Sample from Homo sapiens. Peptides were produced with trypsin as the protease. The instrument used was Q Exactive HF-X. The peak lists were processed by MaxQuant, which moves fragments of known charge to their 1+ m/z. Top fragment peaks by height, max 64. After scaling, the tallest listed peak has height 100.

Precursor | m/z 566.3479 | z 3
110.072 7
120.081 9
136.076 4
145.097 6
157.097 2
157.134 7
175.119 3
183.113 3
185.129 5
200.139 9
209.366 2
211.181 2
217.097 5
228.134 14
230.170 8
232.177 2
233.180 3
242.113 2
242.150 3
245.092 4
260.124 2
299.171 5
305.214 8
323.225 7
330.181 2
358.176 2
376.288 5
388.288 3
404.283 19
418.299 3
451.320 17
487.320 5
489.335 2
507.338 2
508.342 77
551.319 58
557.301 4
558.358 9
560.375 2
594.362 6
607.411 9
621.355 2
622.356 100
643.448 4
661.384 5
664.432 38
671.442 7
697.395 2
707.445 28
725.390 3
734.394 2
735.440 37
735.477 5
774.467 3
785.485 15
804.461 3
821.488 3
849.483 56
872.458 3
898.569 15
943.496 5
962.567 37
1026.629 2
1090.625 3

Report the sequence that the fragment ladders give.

Charge 3+ and m/z 566.3479 put the neutral mass of the precursor at 1696.022 Da.

y series, read from the C-terminus, beginning at water plus a proton (19.018):
y1 451.320: +432.302 = K(+304.21)
y2 508.342: +57.022 = G
y3 607.411: +99.069 = V
y4 664.432: +57.021 = G
y5 735.477: +71.045 = A
End of the y ladder to MH+: 961.55 = a gap that this step does not resolve

b series | from N-terminus | start H+ (1.007):
b1 404.283: +403.276 = V with the terminal +304.21
b2 551.319: +147.036 = M(+15.99)
b3 622.356: +71.037 = A
b4 735.440: +113.084 = L/I
b5 849.483: +114.043 = N
b6 962.567: +113.084 = L/I
b 1090.625: +128.058 = a mass that would fit Q, or A + G
From the last b ion to the whole peptide (MH+, less water): 588.39 = a mass that would fit K(+304.21) + R

The sequence assigned to this spectrum is (tmtpro)-VM(ox)AINLAGVGK(tmtpro), and its computed mass is 1696.020 Da. The masses do not tell L from I, so that choice is not read from the ladders.

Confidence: 99%
Annotated peaks: 622.356 b3+; 508.342 y2+; 551.319 b2+; 849.483 b5+; 664.432 y4+; 962.567 b6+; 735.440 b4+; 707.445 a4+; 404.283 b1+; 451.320 y1+; 898.569 b6-CH4SO+; 785.485 b5-CH4SO+; 228.134 internal IN; 200.139 internal IN-CO; 607.411 y3+; 558.358 b3-CH4SO+; 305.214 cleaved tag; 157.134 internal AI-CO; 671.442 b4-CH4SO+; 594.362 a3+; 299.171 internal AIN; 185.129 internal AI; 487.320 b2-CH4SO+; 735.477 y5+; 376.288 a1+; 821.488 a5+; 242.150 internal LAG; 1090.625 b8+; 157.097 internal GV; 1026.629 b8-CH4SO+